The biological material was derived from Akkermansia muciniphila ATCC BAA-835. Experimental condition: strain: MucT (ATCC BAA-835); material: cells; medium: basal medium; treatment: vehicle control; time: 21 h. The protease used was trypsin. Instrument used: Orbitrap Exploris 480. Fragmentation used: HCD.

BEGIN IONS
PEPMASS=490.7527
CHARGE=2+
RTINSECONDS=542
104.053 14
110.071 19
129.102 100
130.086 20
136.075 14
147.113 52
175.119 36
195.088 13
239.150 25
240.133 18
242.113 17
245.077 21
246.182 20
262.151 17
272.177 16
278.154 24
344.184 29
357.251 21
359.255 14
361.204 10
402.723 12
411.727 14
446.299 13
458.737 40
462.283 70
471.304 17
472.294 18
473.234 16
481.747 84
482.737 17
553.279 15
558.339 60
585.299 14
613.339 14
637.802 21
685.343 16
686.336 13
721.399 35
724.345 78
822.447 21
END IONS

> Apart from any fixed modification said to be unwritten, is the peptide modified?
No modification to report.

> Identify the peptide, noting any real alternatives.
QKGNFQMK (0.99)

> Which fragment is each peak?
147.113 [y1] | 278.154 [y2] | 553.279 [y4] | 724.345 [y6] | 129.102 [y1-H2O] | 130.086 [y1-NH3] | 239.150 [b2-H2O] | 240.133 [b2-NH3] | 685.343 [b6-H2O] | 686.336 [b6-NH3] | 481.747 [p-H2O²⁺] | 104.053 [M immonium]

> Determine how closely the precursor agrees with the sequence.
Computed m/z 490.7527, giving -0.1 ppm error.

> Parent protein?
Serine/threonine protein kinase (Amuc_0078, B2ULD4), residues 471 to 478.